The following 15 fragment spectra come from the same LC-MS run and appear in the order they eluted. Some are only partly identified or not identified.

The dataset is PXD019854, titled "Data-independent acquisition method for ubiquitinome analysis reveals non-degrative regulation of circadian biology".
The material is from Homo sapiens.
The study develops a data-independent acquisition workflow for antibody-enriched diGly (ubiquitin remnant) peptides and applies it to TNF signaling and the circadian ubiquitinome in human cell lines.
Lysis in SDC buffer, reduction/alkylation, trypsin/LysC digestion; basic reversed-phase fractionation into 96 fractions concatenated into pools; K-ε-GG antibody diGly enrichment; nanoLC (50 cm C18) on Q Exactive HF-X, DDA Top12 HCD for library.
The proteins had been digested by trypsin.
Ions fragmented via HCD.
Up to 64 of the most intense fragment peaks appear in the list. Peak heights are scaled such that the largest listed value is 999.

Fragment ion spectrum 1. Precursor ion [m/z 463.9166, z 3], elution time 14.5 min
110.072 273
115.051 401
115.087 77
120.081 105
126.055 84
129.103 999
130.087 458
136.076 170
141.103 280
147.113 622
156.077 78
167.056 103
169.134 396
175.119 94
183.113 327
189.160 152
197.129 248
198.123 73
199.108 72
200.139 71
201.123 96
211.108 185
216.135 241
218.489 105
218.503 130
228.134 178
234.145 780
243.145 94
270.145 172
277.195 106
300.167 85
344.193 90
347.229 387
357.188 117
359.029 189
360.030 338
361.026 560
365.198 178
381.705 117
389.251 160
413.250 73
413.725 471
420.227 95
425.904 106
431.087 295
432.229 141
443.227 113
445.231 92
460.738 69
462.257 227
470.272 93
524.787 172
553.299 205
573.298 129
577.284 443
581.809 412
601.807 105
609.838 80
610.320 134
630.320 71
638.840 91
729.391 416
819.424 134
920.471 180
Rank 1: LNK(+114.04)TK(+114.04)DDISK
How sure: fairly confident
Molecular formula: C57H100N18O22
Identified fragments:
| m/z | ion |
|---|---|
| 129.103 | y1-H2O |
| 130.087 | y1-NH3 |
| 147.113 | y1 |
| 200.139 | a2 |
| 211.108 | b2-NH3 |
| 216.135 | y2-H2O |
| 228.134 | b2 |
| 234.145 | y2 |
| 347.229 | y3 |
| 445.231 | y4-NH3 |
| 460.738 | y7^2+ |
| 462.257 | y4 |
| 470.272 | b3 |
| 573.298 | y8-NH3^2+ |
| 577.284 | y5 |
| 581.809 | y8^2+ |
| 630.320 | y9-NH3^2+ |
| 819.424 | y6 |
| 920.471 | y7 |

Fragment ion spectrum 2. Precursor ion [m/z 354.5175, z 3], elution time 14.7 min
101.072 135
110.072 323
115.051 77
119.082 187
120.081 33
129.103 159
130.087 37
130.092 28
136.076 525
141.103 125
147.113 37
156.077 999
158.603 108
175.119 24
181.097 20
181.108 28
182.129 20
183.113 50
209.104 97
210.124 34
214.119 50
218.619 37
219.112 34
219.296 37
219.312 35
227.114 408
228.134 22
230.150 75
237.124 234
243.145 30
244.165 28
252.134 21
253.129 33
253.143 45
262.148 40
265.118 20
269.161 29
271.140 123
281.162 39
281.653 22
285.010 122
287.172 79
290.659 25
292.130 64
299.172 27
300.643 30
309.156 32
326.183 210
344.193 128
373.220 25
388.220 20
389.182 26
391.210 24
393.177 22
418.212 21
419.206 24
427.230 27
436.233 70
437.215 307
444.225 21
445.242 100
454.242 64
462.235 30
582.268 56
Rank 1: TK(+114.04)TYQVAH
How sure: confident
Molecular formula: C46H72N14O15
Identified fragments:
| m/z | ion |
|---|---|
| 101.072 | imm Q |
| 110.072 | imm H |
| 136.076 | imm Y |
| 156.077 | y1 |
| 209.104 | y2-H2O |
| 214.119 | b3-H2O^2+ |
| 219.112 | y4-NH3^2+ |
| 227.114 | y2 |
| 228.134 | internal QV |
| 237.124 | internal TY-CO |
| 265.118 | internal TY |
| 292.130 | internal YQ |
| 299.172 | internal QVA |
| 300.643 | y5-NH3^2+ |
| 309.156 | y5^2+ |
| 326.183 | y3 |
| 344.193 | b2 |
| 393.177 | internal TYQ |
| 427.230 | b3-H2O |
| 436.233 | y4-H2O |
| 437.215 | y4-NH3 |
| 445.242 | b3 |
| 454.242 | y4 |
| 462.235 | internal YQVA |

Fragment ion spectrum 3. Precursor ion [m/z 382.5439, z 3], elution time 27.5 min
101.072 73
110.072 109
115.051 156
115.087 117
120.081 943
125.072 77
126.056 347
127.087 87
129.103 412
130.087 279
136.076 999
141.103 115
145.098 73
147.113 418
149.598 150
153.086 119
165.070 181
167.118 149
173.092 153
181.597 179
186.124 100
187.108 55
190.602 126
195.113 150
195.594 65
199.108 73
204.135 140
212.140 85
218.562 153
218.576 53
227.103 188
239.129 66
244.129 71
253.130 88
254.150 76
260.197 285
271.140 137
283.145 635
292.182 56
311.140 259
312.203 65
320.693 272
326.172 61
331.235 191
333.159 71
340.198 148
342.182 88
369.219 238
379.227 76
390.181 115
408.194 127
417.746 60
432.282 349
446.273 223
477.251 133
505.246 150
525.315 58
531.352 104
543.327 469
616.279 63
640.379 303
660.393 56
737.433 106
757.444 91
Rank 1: FYPPPPK(+114.04)GK selected as M+1
How sure: confident
Molecular formula: C56H81N13O13
Identified fragments:
| m/z | ion |
|---|---|
| 120.081 | imm F |
| 129.103 | y1-H2O |
| 130.087 | y1-NH3 |
| 136.076 | imm Y |
| 147.113 | y1 |
| 167.118 | internal PP-CO |
| 186.124 | y2-H2O |
| 187.108 | y2-NH3 |
| 195.113 | internal PP |
| 204.135 | y2 |
| 283.145 | a2 |
| 311.140 | b2 |
| 312.203 | internal PK(+114.04)-CO |
| 320.693 | y5^2+ |
| 340.198 | internal PK(+114.04) |
| 369.219 | y6^2+ |
| 390.181 | b3-H2O |
| 408.194 | b3 |
| 417.746 | y7^2+ |
| 446.273 | y3 |
| 477.251 | a4 |
| 505.246 | b4 |
| 525.315 | y4-H2O |
| 543.327 | y4 |
| 640.379 | y5 |
| 737.433 | y6 |

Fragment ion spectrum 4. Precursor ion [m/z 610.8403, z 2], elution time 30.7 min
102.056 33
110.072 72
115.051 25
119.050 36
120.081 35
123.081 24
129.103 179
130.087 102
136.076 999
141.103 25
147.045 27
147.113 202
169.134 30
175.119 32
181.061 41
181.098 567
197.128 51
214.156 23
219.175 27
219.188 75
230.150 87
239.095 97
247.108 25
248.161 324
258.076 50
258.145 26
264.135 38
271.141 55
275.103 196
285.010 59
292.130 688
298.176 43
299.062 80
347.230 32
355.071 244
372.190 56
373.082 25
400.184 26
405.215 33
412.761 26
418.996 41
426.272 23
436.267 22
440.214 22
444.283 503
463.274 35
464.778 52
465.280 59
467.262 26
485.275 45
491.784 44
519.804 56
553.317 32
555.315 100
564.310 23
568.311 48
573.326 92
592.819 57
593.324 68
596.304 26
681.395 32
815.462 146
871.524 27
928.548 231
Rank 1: YQIK(+114.04)EPVTK selected as M+1
How sure: confident
Molecular formula: C55H90N14O17
Identified fragments:
| m/z | ion |
|---|---|
| 102.056 | imm E |
| 129.103 | y1-H2O |
| 130.087 | y1-NH3 |
| 136.076 | imm Y |
| 147.113 | y1 |
| 169.134 | internal PV-CO |
| 197.128 | internal PV |
| 230.150 | y2-H2O |
| 248.161 | y2 |
| 264.135 | a2 |
| 275.103 | b2-NH3 |
| 292.130 | b2 |
| 298.176 | internal PVT |
| 347.230 | y3 |
| 372.190 | internal K(+114.04)E |
| 405.215 | b3 |
| 426.272 | y4-H2O |
| 444.283 | y4 |
| 464.778 | y7^2+ |
| 465.280 | y7^2+ iso1 |
| 467.262 | internal IK(+114.04)E-H2O |
| 485.275 | internal IK(+114.04)E |
| 519.804 | y8-H2O^2+ |
| 555.315 | y5-H2O |
| 568.311 | internal K(+114.04)EPV |
| 573.326 | y5 |
| 815.462 | y6 |
| 928.548 | y7 |

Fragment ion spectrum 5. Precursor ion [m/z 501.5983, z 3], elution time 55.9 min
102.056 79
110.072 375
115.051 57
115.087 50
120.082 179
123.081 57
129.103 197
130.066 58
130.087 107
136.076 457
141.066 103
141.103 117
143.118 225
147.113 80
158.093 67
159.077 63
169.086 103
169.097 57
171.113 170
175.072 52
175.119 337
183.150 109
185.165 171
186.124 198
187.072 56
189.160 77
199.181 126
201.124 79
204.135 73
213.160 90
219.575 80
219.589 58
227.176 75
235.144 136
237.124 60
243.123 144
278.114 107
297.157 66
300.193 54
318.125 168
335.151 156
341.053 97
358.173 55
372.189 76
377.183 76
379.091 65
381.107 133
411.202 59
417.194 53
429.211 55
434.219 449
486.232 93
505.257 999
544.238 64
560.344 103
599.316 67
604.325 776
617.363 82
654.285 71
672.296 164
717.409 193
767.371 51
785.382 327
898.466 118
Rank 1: GEK(+114.04)DGALLVAVC(+57.02)R selected as M+1
How sure: confident
Molecular formula: C62H108N20O21S
Identified fragments:
| m/z | ion |
|---|---|
| 102.056 | imm E |
| 143.118 | internal VA-CO |
| 158.093 | y1-NH3 |
| 159.077 | a2 |
| 171.113 | internal VA |
| 175.119 | y1 |
| 185.165 | internal LV-CO |
| 187.072 | b2 |
| 199.181 | internal LL-CO |
| 213.160 | internal LV |
| 227.176 | internal LL |
| 318.125 | y2-NH3 |
| 335.151 | y2 |
| 358.173 | internal K(+114.04)D |
| 372.189 | internal EK(+114.04) |
| 411.202 | b3-H2O |
| 417.194 | y3-NH3 |
| 429.211 | b3 |
| 434.219 | y3 |
| 486.232 | internal K(+114.04)DGA |
| 505.257 | y4 |
| 544.238 | b4 |
| 604.325 | y5 |
| 654.285 | b6-H2O |
| 672.296 | b6 |
| 717.409 | y6 |
| 767.371 | b7-H2O |
| 785.382 | b7 |
| 898.466 | b8 |

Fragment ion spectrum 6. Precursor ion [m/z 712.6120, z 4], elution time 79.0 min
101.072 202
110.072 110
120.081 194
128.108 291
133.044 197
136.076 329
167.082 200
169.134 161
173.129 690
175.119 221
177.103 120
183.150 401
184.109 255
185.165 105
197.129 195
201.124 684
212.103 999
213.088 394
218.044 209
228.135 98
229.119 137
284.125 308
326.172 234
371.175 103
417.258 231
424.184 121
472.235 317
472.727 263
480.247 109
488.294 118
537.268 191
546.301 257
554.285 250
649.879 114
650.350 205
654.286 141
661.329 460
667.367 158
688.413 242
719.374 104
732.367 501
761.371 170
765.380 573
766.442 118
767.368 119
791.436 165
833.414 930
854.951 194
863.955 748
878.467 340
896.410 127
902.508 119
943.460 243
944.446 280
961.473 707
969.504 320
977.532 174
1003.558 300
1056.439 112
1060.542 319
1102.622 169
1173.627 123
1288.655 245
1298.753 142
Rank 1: AHC(+57.02)VWLEC(+57.02)PIPDAPVVTN(+0.98)VTVK(+114.04)AR
How sure: leaning
Identified fragments:
| m/z | ion |
|---|---|
| 110.072 | imm H |
| 133.044 | imm C(cam) |
| 175.119 | y1 |
| 488.294 | y3 |
| 649.879 | y11^2+ |
| 654.286 | b5 |
| 688.413 | y5 |
| 767.368 | b6 |
| 791.436 | y14^2+ |
| 896.410 | b7 |
| 902.508 | y7 |
| 1003.558 | y8 |
| 1056.439 | b8 |
| 1102.622 | y9 |
| 1298.753 | y11 |

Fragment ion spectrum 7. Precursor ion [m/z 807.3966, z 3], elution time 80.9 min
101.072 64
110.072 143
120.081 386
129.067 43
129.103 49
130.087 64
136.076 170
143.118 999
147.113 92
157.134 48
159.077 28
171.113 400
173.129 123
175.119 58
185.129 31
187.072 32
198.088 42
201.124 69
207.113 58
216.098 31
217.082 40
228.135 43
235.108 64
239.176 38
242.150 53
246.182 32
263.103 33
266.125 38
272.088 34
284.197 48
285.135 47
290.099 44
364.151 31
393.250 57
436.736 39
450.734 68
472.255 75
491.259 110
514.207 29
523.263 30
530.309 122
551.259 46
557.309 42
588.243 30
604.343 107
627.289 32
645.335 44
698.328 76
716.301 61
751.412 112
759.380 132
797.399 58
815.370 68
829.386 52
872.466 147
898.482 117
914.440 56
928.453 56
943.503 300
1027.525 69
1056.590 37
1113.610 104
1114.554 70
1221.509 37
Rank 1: AYGTGLEGGTTGIQSEFFINTTR
How sure: fairly confident
Molecular formula: C106H162N28O37
Identified fragments:
| m/z | ion |
|---|---|
| 101.072 | imm Q |
| 120.081 | imm F |
| 136.076 | imm Y |
| 175.119 | y1 |
| 198.088 | internal GTG-H2O |
| 207.113 | a2 |
| 216.098 | internal GTG |
| 235.108 | b2 |
| 364.151 | internal SEF |
| 491.259 | y4 |
| 604.343 | y5 |
| 751.412 | y6 |
| 898.482 | y7 |
| 1027.525 | y8 |
| 1114.554 | y9 |

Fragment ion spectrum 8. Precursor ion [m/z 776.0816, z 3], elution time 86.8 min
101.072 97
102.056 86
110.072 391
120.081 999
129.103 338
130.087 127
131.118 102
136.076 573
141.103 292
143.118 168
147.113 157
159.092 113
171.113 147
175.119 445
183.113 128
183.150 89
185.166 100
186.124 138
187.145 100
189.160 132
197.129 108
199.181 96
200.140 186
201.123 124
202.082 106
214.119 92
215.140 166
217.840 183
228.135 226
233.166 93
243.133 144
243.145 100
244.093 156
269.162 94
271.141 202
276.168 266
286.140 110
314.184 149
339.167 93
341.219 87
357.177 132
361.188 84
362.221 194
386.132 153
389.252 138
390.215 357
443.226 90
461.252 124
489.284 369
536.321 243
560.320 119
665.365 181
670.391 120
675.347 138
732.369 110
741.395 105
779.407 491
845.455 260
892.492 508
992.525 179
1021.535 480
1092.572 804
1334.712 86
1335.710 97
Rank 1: K(+114.04)FVADGIFK(+114.04)AELNEFLTR
How sure: fairly confident
Molecular formula: C106H164N28O31
Identified fragments:
| m/z | ion |
|---|---|
| 102.056 | imm E |
| 120.081 | imm F |
| 143.118 | internal VA-CO |
| 171.113 | internal VA |
| 175.119 | y1 |
| 186.124 | y3-H2O^2+ |
| 187.145 | internal LT-CO |
| 197.129 | internal LT-H2O |
| 200.140 | internal LN-CO |
| 215.140 | internal LT |
| 228.135 | internal LN |
| 243.133 | internal EL |
| 244.093 | internal NE |
| 276.168 | y2 |
| 286.140 | internal VAD |
| 314.184 | internal K(+114.04)A |
| 339.167 | internal ELN-H2O |
| 357.177 | internal ELN |
| 362.221 | a2 |
| 389.252 | y3 |
| 390.215 | b2 |
| 443.226 | internal K(+114.04)AE |
| 461.252 | internal FK(+114.04)A |
| 489.284 | b3 |
| 536.321 | y4 |
| 560.320 | b4 |
| 665.365 | y5 |
| 675.347 | b5 |
| 732.369 | b6 |
| 741.395 | y11^2+ |
| 779.407 | y6 |
| 845.455 | b7 |
| 892.492 | y7 |
| 992.525 | b8 |
| 1021.535 | y8 |
| 1092.572 | y9 |
| 1334.712 | y10 |
| 1335.710 | y10 iso1 |

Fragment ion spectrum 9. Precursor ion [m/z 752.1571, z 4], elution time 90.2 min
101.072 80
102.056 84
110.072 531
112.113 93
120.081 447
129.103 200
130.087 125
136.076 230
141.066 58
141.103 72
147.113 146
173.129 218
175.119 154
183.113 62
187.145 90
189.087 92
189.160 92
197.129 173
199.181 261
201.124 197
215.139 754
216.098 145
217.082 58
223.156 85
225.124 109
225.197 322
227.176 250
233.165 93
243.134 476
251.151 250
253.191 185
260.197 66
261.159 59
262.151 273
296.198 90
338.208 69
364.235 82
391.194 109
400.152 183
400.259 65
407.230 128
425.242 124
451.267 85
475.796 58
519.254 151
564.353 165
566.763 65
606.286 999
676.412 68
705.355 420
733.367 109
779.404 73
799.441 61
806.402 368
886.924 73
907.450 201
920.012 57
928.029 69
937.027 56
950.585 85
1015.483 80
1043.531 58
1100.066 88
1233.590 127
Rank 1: ELISLLHLSLLHLEEDK(+114.04)TTVSQESR selected as M+1
How sure: confident
Molecular formula: C130H218N36O45
Identified fragments:
| m/z | ion |
|---|---|
| 101.072 | imm Q |
| 102.056 | a1 |
| 110.072 | imm H |
| 173.129 | internal IS-CO |
| 175.119 | y1 |
| 183.113 | internal IS-H2O |
| 189.087 | internal ES-CO |
| 199.181 | internal LI-CO |
| 201.124 | internal IS |
| 215.139 | a2 |
| 216.098 | internal SQ |
| 217.082 | internal ES |
| 223.156 | internal LH-CO |
| 225.124 | b2-H2O |
| 227.176 | internal LI |
| 243.134 | b2 |
| 251.151 | internal LH |
| 262.151 | y2 |
| 338.208 | b3-H2O |
| 364.235 | internal LLH |
| 391.194 | y3 |
| 425.242 | b4-H2O |
| 451.267 | internal SLLH |
| 519.254 | y4 |
| 606.286 | y5 |
| 676.412 | b12-H2O^2+ |
| 705.355 | y6 |
| 779.404 | y19^3+ |
| 806.402 | y7 |
| 886.924 | y14^2+ |
| 907.450 | y8 |
| 1043.531 | y17^2+ |
| 1100.066 | y18^2+ |

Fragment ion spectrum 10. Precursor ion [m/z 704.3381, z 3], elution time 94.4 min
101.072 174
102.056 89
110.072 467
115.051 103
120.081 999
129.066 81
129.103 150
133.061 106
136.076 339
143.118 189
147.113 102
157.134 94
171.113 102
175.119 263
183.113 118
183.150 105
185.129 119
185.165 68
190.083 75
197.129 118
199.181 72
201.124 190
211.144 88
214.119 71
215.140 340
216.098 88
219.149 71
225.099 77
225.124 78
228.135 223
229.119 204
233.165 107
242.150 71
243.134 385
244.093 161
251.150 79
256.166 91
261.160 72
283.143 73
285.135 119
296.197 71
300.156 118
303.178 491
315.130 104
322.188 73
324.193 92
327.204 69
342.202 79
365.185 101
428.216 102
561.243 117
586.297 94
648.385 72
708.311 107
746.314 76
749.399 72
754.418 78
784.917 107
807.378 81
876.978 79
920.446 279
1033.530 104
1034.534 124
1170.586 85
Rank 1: LADQC(+57.02)TGLQGFLVFHSFGGG
How sure: confident
Molecular formula: C95H139N25O28S
Identified fragments:
| m/z | ion |
|---|---|
| 101.072 | imm Q |
| 110.072 | imm H |
| 115.051 | y2-H2O |
| 120.081 | imm F |
| 133.061 | y2 |
| 157.134 | a2 |
| 185.129 | b2 |
| 190.083 | y3 |
| 300.156 | b3 |
| 315.130 | internal ADQ |
| 428.216 | b4 |
| 561.243 | y6 |
| 708.311 | y7 |
| 746.314 | b7 |
| 807.378 | y8 |

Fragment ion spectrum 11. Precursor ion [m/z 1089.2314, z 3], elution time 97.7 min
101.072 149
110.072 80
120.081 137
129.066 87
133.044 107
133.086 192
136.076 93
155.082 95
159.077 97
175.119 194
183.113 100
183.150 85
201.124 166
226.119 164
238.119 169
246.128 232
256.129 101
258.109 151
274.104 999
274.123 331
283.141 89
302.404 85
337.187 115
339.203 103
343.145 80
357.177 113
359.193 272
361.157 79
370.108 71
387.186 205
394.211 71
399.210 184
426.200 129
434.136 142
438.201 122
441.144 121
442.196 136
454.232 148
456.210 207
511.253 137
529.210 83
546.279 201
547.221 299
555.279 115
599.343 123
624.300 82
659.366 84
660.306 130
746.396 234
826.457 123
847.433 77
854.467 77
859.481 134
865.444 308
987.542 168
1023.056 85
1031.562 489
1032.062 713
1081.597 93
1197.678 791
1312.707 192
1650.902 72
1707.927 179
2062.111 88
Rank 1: TGDIC(+57.02)ISVGAEVPGTVGPQLDPIQLSIFSHR selected as M+2
How sure: confident
Molecular formula: C143H231N39O46S
Identified fragments:
| m/z | ion |
|---|---|
| 101.072 | imm Q |
| 110.072 | imm H |
| 120.081 | imm F |
| 129.066 | internal GA |
| 133.044 | imm C(cam) |
| 155.082 | internal PG |
| 159.077 | b2 |
| 175.119 | y1 |
| 183.113 | internal IS-H2O |
| 201.124 | internal IS |
| 226.119 | internal PQ |
| 238.119 | internal PGT-H2O |
| 246.128 | internal IC(+57.02)-CO |
| 256.129 | internal PGT |
| 258.109 | internal GAE |
| 274.104 | b3 |
| 274.123 | internal IC(+57.02) |
| 283.141 | internal GPQ |
| 339.203 | internal PQL |
| 343.145 | internal C(+57.02)IS-H2O |
| 357.177 | internal QLD |
| 359.193 | a4 |
| 361.157 | internal C(+57.02)IS |
| 387.186 | b4 |
| 399.210 | y3 |
| 454.232 | internal PQLD |
| 529.210 | b5-H2O |
| 546.279 | y4 |
| 547.221 | b5 |
| 599.343 | y10^2+ |
| 659.366 | y5 |
| 660.306 | b6 |
| 746.396 | y6 |
| 854.467 | y15^2+ |
| 859.481 | y7 |
| 987.542 | y8 |
| 1023.056 | y19-NH3^2+ |
| 1031.562 | y19^2+ |
| 1032.062 | y19^2+ iso1 |
| 1197.678 | y10 |
| 1312.707 | y11 |
| 1650.902 | y14 |
| 1707.927 | y15 |
| 2062.111 | y19 |

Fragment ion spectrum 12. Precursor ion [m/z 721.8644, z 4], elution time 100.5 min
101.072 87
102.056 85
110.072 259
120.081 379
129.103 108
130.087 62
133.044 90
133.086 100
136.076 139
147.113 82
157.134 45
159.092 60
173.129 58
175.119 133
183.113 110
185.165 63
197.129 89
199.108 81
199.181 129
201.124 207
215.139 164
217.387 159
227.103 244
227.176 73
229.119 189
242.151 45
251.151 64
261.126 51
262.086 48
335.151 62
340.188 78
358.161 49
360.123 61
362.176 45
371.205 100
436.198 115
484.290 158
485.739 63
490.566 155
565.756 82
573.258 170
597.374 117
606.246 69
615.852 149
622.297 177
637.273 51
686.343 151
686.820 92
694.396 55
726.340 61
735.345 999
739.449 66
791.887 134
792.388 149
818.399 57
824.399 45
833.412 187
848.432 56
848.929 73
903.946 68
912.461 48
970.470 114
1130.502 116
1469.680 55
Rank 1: LDETM(+15.99)LVK(+114.04)QLLPEIC(+57.02)HFLHTC(+57.02)R selected as M+1
How sure: confident
Molecular formula: C125H203N35O37S3
Identified fragments:
| m/z | ion |
|---|---|
| 101.072 | imm Q |
| 102.056 | imm E |
| 110.072 | imm H |
| 120.081 | imm F |
| 133.044 | imm C(cam) |
| 175.119 | y1 |
| 199.108 | internal PE-CO |
| 199.181 | internal LL-CO |
| 201.124 | a2 |
| 227.103 | internal PE |
| 227.176 | internal LL |
| 229.119 | b2 |
| 242.151 | internal QL |
| 251.151 | internal LH |
| 261.126 | internal M(+15.99)L |
| 262.086 | internal TC(+57.02) |
| 335.151 | y2 |
| 340.188 | internal LPE |
| 358.161 | b3 |
| 362.176 | internal TM(+15.99)L |
| 371.205 | internal K(+114.04)Q |
| 436.198 | y3 |
| 484.290 | internal K(+114.04)QL |
| 485.739 | y7^2+ |
| 490.566 | y11^3+ |
| 565.756 | y8^2+ |
| 573.258 | y4 |
| 597.374 | internal K(+114.04)QLL |
| 606.246 | b5 |
| 622.297 | y9^2+ |
| 686.343 | y5 |
| 686.820 | y10^2+ |
| 726.340 | y11-H2O^2+ |
| 735.345 | y11^2+ |
| 791.887 | y12^2+ |
| 792.388 | y12^2+ iso1 |
| 818.399 | b7 |
| 833.412 | y6 |
| 848.432 | y13^2+ |
| 848.929 | y13^2+ iso1 |
| 903.946 | y14-NH3^2+ |
| 912.461 | y14^2+ |
| 970.470 | y7 |
| 1130.502 | y8 |
| 1469.680 | y11 |

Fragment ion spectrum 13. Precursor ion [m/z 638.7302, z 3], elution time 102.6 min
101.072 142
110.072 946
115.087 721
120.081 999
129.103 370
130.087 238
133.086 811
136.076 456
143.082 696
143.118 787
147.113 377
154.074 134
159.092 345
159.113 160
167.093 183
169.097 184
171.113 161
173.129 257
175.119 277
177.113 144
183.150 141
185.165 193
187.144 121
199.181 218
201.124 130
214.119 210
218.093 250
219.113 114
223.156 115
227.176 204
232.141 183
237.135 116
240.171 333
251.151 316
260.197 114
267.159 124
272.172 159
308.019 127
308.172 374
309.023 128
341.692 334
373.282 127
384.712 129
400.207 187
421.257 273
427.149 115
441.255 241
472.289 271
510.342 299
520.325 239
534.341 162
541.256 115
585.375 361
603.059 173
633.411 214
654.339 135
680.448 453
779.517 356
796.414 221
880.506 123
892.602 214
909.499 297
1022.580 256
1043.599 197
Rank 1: AAAFQH(+57.02)LLLLVGIHLLK
How sure: leaning
Identified fragments:
| m/z | ion |
|---|---|
| 101.072 | imm Q |
| 110.072 | imm H |
| 115.087 | a2 |
| 120.081 | imm F |
| 129.103 | y1-H2O |
| 130.087 | y1-NH3 |
| 143.082 | b2 |
| 147.113 | y1 |
| 187.144 | y3^2+ |
| 214.119 | b3 |
| 260.197 | y2 |
| 308.172 | internal GIH |
| 373.282 | y3 |
| 421.257 | internal H(+57.02)LL |
| 510.342 | y4 |
| 534.341 | internal H(+57.02)LLL |
| 541.256 | internal AFQH(+57.02) |
| 680.448 | y6 |
| 779.517 | y7 |
| 796.414 | b7 |
| 892.602 | y8 |
| 909.499 | b8 |
| 1022.580 | b9 |

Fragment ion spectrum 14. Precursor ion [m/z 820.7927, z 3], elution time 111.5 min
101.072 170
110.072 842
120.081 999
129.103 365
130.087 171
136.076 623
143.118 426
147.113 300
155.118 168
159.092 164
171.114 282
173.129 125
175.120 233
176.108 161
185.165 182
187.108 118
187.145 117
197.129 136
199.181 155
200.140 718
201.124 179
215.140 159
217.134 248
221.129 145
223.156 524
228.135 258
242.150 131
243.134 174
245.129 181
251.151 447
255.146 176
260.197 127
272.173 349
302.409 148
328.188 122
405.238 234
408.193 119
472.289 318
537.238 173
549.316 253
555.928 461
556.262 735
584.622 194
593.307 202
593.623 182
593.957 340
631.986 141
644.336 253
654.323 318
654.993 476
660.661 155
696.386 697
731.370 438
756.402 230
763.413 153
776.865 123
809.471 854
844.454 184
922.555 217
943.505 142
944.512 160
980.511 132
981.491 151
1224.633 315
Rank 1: HIVAAGFLIVDVPFYEWLELK selected as M+1
How sure: fairly confident
Molecular formula: C122H179N25O29
Identified fragments:
| m/z | ion |
|---|---|
| 110.072 | imm H |
| 120.081 | imm F |
| 129.103 | y1-H2O |
| 130.087 | y1-NH3 |
| 136.076 | imm Y |
| 147.113 | y1 |
| 159.092 | imm W |
| 223.156 | a2 |
| 242.150 | internal VAA |
| 251.151 | b2 |
| 260.197 | y2 |
| 328.188 | internal IVD |
| 405.238 | b8^2+ |
| 408.193 | internal PFY |
| 537.238 | internal PFYE |
| 549.316 | b6 |
| 696.386 | b7 |
| 809.471 | b8 |
| 922.555 | b9 |
| 980.511 | y7 |
| 1224.633 | y9 |

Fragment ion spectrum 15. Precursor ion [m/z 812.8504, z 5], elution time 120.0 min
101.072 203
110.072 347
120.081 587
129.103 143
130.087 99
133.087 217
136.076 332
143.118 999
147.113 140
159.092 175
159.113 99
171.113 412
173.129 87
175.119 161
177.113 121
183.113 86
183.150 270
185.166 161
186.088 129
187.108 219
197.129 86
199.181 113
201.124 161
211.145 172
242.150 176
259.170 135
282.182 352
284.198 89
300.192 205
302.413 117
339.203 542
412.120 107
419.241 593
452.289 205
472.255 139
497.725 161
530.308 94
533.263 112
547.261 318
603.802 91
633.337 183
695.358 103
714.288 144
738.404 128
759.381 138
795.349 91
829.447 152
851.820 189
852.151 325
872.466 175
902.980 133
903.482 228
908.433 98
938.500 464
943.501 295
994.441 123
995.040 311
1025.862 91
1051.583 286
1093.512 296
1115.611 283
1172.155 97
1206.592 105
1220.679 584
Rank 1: VPHSVDC(+57.02)LQGILSVIPLQLLAFHLAVLRGYDVDFPR selected as M+2
How sure: fairly confident
Molecular formula: C188H297N49O49S
Identified fragments:
| m/z | ion |
|---|---|
| 101.072 | imm Q |
| 110.072 | imm H |
| 120.081 | imm F |
| 136.076 | imm Y |
| 143.118 | internal GI-CO |
| 159.113 | internal SV-CO |
| 171.113 | internal GI |
| 173.129 | internal LS-CO |
| 175.119 | y1 |
| 183.113 | internal LS-H2O |
| 183.150 | internal IP-CO |
| 186.088 | internal QG |
| 187.108 | internal SV |
| 197.129 | b2 |
| 201.124 | internal LS |
| 211.145 | internal IP |
| 242.150 | internal LQ |
| 282.182 | internal LSV-H2O |
| 284.198 | internal GIL |
| 300.192 | internal LSV |
| 339.203 | internal PLQ |
| 419.241 | y3 |
| 452.289 | internal IPLQ |
| 547.261 | b10^2+ |
| 603.802 | b11^2+ |
| 633.337 | y5 |
| 795.349 | b7 |
| 829.447 | y14^2+ |
| 851.820 | y22^3+ |
| 852.151 | y22^3+ iso1 |
| 902.980 | y15^2+ |
| 903.482 | y15^2+ iso1 |
| 908.433 | b8 |
| 938.500 | y16^2+ |
| 995.040 | y17^2+ |
| 1051.583 | y18^2+ |
| 1093.512 | b10 |
| 1115.611 | y19^2+ |
| 1172.155 | y20^2+ |
| 1206.592 | b11 |
| 1220.679 | y21^2+ |